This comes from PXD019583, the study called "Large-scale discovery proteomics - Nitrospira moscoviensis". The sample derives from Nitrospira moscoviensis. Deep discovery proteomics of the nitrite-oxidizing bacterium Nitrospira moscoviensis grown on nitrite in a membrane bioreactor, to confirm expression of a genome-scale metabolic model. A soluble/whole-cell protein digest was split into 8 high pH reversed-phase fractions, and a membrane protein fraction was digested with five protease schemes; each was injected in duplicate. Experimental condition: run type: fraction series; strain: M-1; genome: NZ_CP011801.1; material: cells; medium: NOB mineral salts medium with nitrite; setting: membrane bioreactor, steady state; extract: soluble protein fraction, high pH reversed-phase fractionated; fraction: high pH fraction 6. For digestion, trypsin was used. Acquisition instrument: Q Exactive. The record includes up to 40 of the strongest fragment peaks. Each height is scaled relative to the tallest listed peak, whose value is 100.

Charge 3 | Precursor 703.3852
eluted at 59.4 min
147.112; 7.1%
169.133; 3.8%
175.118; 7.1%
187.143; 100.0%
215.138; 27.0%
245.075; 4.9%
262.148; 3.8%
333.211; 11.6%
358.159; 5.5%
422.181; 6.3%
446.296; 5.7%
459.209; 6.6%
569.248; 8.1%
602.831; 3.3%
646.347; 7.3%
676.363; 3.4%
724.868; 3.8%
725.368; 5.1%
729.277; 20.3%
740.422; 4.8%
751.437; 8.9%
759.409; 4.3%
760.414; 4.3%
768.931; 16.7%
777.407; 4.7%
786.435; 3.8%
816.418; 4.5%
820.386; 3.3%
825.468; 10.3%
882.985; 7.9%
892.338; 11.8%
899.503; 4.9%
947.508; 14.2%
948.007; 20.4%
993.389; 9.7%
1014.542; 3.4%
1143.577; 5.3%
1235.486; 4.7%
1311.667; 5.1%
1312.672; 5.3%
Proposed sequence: TLEDLGFTRPVQPAHLSVK (secure)
Mods: none
Chemical formula: C95H154N26O28
Calculated mass: 2107.1426 Da
Error: -4.2 ppm
From protein: Carbamoyl phosphate synthase large chain (carB, A0A0K2GFT3)
Location: 883-901
Fragment ions: 147.11 is y1, 187.14 is a2, 215.14 is b2, 245.08 is ED internal, 333.21 is y3, 358.16 is LED internal, 446.30 is y4, 459.21 is b4, 740.42 is y13++, 751.44 is y7, 760.41 is y14-NH3++, 768.93 is y14++, 825.47 is y15++, 882.99 is y16++, 947.51 is y17++, 948.01 is y17++ iso1